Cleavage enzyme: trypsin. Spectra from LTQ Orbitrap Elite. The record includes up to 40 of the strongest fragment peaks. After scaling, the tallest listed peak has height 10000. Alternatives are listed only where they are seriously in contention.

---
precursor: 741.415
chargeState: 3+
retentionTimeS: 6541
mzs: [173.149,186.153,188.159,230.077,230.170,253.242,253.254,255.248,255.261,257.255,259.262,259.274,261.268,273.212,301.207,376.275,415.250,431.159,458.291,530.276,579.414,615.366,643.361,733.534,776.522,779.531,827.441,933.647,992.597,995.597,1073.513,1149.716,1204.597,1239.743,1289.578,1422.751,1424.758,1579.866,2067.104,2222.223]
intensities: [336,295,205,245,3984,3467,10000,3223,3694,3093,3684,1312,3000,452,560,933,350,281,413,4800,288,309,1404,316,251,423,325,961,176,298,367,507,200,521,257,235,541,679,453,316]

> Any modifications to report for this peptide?
Yes, the following: a TMT 6/10/11-plex tag on the N-terminus, a TMT 6/10/11-plex tag on K13 and a TMT 6/10/11-plex tag on K14.

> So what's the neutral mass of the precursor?
Neutral mass: 2221.223 Da; formula: (m/z − 1.00728) × 3.

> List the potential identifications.
[+229.1629]-ANDLPSMDTDSLK[+229.1629]K[+229.1629]
Probability correct: 99%

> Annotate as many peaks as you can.
230.17 is cleaved tag, 273.21 is a1, 301.21 is b1, 376.28 is y1, 415.25 is b2, 431.16 is internal PSMD, 530.28 is b3, 615.37 is a4, 643.36 is b4, 733.53 is y2, 827.44 is b6, 933.65 is y4, 1073.51 is b8, 1149.72 is y6, 1289.58 is b10, 1579.87 is y10, 2222.22 is parent

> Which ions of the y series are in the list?
y1, y2, y4, y6 and y10.

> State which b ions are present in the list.
b1, b2, b3, b4, b6, b8 and b10.

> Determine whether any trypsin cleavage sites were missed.
The number of missed sites is 1: after K13.